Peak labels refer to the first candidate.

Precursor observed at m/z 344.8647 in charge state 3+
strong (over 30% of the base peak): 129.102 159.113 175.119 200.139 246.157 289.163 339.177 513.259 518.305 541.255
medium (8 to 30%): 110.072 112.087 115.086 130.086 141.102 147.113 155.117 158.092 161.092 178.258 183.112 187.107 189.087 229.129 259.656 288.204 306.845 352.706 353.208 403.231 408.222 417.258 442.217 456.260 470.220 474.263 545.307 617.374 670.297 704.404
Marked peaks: y1 +R = 175.119; y2 +N = 289.163; y3 +K = 417.258; y4 +T = 518.305; y4++ = 259.656; y5 +V = 617.374; y6 +S = 704.404; y6++ = 352.706; y7++ +T = 403.231; y1-NH3 = 158.092; a2 = 200.139; imm R-NH3 = 112.087
Shortlist:
#1 NLTSVTKNR, very high
Modified residues: none; Theoretical neutral mass: 1031.5724 Da; Precursor error: -0.1 ppm; Matched intensity: 35%; Protein match: Huntingtin (HTT, P42858); Protein's organism: Homo sapiens; Residues whose order the peaks leave open: N1-L2

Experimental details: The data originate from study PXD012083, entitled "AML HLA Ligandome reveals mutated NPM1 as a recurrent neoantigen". Taxonomy: Homo sapiens. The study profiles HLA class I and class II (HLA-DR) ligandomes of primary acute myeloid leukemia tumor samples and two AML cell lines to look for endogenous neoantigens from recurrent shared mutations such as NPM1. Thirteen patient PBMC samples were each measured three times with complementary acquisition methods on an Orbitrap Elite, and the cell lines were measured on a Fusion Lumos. Conditions of this sample: clinical group: acute myeloid leukemia; extract: HLA-bound peptides (immunoprecipitation). No protease step here; the peptides were measured undigested. Peptides were fragmented with HCD.